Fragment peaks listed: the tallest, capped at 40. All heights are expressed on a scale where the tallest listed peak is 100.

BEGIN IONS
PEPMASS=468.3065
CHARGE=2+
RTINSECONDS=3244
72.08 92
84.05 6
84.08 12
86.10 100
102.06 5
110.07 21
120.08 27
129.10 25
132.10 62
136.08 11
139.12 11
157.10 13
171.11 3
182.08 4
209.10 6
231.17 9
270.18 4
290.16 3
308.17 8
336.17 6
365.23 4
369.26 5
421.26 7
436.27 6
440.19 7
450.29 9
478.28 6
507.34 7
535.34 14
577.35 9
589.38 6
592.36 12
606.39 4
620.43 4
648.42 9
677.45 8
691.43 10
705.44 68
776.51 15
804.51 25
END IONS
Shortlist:
* KVHAVIGVL, probability 99%
Matched intensity: 79%; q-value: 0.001; Source protein: 26S proteasome regulatory subunit 4 (PSMC1, P62191); Residues: 155-163; Species: Homo sapiens
Fragment annotation: {"86.10": "immonium L/I", "72.08": "immonium V", "705.44": "b7", "132.10": "y1", "804.51": "b8", "129.10": "GV-CO internal", "110.07": "immonium H", "776.51": "a8", "535.34": "b5", "157.10": "GV internal", "84.08": "immonium K-NH3", "648.42": "b6", "231.17": "y2", "677.45": "a7", "308.17": "VHA internal", "507.34": "a5", "421.26": "HAVI internal", "209.10": "HA internal", "436.27": "b4", "270.18": "y3-H2O", "620.43": "a6", "365.23": "b3", "171.11": "AV internal"}

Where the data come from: Sample species: Homo sapiens. The sample: extract: MHC class I immunoprecipitated peptides. These peptides were analyzed without prior protease digestion. Acquired on orbitrap.